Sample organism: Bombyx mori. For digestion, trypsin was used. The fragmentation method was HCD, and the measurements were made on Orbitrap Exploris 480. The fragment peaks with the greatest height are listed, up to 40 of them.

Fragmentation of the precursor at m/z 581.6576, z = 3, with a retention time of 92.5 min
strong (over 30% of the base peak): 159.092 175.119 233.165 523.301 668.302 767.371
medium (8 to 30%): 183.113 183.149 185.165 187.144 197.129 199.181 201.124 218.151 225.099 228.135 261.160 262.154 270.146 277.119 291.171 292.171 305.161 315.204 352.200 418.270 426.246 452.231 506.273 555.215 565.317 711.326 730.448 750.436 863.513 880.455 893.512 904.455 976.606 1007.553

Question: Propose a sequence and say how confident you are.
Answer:
1) SHDSQLVILNLPGPPR 99%

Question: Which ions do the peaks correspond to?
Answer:
ion	m/z
y5	523.30
y1	175.12
b7	767.37
b6	668.30
b8	880.46
y5^2+	262.15
b5	555.22
y4	426.25
y8	863.51
internal LN	228.14
y3-NH3	352.20
y9	976.61
y5-NH3	506.27
b2	225.10

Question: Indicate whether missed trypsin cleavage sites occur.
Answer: Zero.

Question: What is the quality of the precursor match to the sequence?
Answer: Calculated m/z: 581.6564; error: +2.0 ppm.

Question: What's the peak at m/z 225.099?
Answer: m/z 225.099 is labelled b2, which refers to the first 2 residues (SH), charge 1+.

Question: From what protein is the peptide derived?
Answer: Solute carrier family 12 member 6 (A0A8R2LV37), residues 1066 to 1081 (other genes whose proteins hold it: 4).